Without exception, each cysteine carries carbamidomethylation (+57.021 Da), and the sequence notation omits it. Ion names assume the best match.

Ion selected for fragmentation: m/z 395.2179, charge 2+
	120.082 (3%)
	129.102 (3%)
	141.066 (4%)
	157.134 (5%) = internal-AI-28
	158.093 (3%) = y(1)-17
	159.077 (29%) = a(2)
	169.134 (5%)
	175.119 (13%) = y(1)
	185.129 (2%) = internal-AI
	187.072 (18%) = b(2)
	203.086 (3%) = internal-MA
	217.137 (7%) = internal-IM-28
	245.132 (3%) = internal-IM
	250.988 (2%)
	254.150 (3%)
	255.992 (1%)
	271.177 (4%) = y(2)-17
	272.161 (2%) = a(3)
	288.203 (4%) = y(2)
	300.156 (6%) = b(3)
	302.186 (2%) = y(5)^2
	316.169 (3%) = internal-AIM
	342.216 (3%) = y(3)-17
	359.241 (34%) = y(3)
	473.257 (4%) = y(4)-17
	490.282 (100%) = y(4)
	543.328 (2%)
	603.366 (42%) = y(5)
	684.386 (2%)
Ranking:
- N[Deamidated]AIMAIR	confident
Mass error: -0.3 ppm
Intensity explained: 92%
Protein: Isocitrate dehydrogenase [NAD] subunit gamma, mitochondrial (IDH3G, P51553)
Position in protein: 102-108
Protein's organism: Homo sapiens
Precursor neutral mass: 788.421 Da
Order not shown by the fragments: N1-A2

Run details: Sample source (organism): Homo sapiens. The protease here was trypsin. The data were collected using HCD fragmentation.